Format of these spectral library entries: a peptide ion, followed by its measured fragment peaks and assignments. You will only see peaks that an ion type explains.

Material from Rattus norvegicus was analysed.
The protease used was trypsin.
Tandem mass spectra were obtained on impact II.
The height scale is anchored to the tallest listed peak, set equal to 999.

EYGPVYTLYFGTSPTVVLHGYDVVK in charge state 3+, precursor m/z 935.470
'215.136': 190 int. TL
'254.148': 368 int. GPV
'265.116': 466 a2
'275.101': 175 b2-H2O
'293.110': 221 b2
'345.250': 151 y3
'350.136': 148 b3
'360.188': 399 int. PVY
'397.245': 136 int. PTVV
'417.211': 231 int. YGPV
'473.175': 130 int. HGYD
'546.254': 331 b5
'615.342': 150 y11++
'663.339': 183 y6-NH3
'680.360': 617 y6
'817.415': 999 y7
'930.509': 457 y8
'1029.564': 134 y9
'1229.692': 183 y11
'1326.740': 970 y12
'1413.763': 361 y13
'1571.833': 583 y15
'1718.893': 410 y16
Confidence in the match: 99%

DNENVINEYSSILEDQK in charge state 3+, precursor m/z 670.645
'201.121': 62 int. SI
'202.081': 218 a2
'244.092': 114 int. NE
'275.170': 78 y2
'357.178': 57 int. INE
'359.118': 76 b3
'390.195': 139 y3
'407.157': 107 int. NEY
'456.136': 114 b4-NH3
'519.240': 332 y4
'555.201': 87 b5-NH3
'572.229': 360 b5
'615.304': 64 y5-NH3
'632.325': 659 y5
'799.353': 167 b7
'832.437': 327 y7
'911.378': 151 b8-NH3
'919.473': 999 y8
'928.401': 374 b8
'1082.540': 135 y9
Confidence in the match: 99%